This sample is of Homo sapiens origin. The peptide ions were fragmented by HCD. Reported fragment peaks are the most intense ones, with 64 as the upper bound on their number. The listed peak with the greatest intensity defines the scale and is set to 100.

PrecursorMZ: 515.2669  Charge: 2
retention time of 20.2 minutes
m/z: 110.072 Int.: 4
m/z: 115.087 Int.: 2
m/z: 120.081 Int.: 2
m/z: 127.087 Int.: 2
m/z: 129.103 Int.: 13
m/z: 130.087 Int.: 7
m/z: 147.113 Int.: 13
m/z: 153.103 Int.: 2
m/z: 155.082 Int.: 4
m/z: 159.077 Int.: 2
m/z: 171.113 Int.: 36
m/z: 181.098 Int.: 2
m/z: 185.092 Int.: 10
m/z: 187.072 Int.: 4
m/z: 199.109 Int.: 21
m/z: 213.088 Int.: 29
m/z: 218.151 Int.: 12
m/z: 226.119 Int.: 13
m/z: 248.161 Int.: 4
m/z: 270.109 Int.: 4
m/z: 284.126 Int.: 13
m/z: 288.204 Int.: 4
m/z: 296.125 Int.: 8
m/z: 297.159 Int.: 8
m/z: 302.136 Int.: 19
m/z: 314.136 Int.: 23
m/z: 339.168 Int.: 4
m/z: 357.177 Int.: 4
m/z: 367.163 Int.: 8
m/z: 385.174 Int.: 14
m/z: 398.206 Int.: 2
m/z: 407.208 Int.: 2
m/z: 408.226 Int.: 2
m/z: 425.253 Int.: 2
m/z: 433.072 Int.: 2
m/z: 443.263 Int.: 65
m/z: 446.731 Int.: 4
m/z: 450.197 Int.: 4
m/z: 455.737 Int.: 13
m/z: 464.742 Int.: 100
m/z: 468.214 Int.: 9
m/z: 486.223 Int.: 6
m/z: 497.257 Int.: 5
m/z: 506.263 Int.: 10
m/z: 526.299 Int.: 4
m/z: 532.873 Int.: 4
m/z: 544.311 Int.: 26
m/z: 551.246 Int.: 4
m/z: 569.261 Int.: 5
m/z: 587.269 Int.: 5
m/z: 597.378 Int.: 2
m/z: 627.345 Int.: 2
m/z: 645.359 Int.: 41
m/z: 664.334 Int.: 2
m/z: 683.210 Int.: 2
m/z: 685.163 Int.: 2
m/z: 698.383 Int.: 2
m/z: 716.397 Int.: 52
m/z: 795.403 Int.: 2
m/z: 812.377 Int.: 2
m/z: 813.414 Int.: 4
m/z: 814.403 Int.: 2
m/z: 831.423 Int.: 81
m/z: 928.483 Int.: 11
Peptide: TPDATTPQAK
ID confidence: 99%
Runners-up: none
PTMs: none; Calculated monoisotopic mass: 1028.5138 Da; Explained intensity: 89%; Protein: Tyrosine 3-monooxygenase (TH, P07101); Protein positions: 3-12; Residues whose order the peaks leave open: P7-Q8
Assignments:
129.10: y1-H2O
130.09: y1-NH3
147.11: y1
159.08: int DA-CO
171.11: a2
181.10: b2-H2O
185.09: int PD-CO
187.07: int DA
199.11: b2
213.09: int PD
218.15: y2
226.12: int PQ
284.13: int PDA
296.13: b3-H2O
297.16: int PQA
314.14: b3
357.18: a4
367.16: b4-H2O
385.17: b4
398.21: int TPQA
407.21: y8-H2O²⁺
425.25: y4-H2O
443.26: y4
455.74: y9-H2O²⁺
464.74: y9²⁺
468.21: b5-H2O
486.22: b5
506.26: prec-H2O²⁺
526.30: y5-H2O
544.31: y5
569.26: b6-H2O
587.27: b6
627.35: y6-H2O
645.36: y6
698.38: y7-H2O
716.40: y7
812.38: b8
813.41: y8-H2O
814.40: y8-NH3
831.42: y8
928.48: y9